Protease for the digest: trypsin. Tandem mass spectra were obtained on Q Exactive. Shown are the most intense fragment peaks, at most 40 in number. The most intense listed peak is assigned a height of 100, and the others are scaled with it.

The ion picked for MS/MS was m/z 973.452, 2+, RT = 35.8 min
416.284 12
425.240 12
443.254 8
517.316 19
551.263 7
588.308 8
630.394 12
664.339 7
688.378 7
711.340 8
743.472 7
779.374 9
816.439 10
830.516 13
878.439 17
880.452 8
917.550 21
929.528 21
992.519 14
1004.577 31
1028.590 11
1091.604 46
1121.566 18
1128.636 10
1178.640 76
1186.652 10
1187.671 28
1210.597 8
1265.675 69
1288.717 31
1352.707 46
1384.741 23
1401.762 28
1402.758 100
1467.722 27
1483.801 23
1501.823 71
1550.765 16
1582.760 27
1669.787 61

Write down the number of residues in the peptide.
Length: 19 residues.

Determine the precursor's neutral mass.
1944.889 Da, where the mass equals 2 times (m/z − 1.00728).

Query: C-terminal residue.
Arginine (R)

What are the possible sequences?
FESDDSSSSSSSLLSALAR (prob. 99%)

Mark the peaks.
517.316: y5
630.394: y6
743.472: y7
830.516: y8
917.550: y9
1004.577: y10
1091.604: y11
1178.640: y12
1265.675: y13
1352.707: y14
1467.722: y15
1582.760: y16
1669.787: y17

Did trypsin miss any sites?
There are none.

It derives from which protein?
SET domain-containing protein (AN1_LOCUS2610, A0A654ECW4), residues 86 to 104 (not unique: other genes encoding it, 3).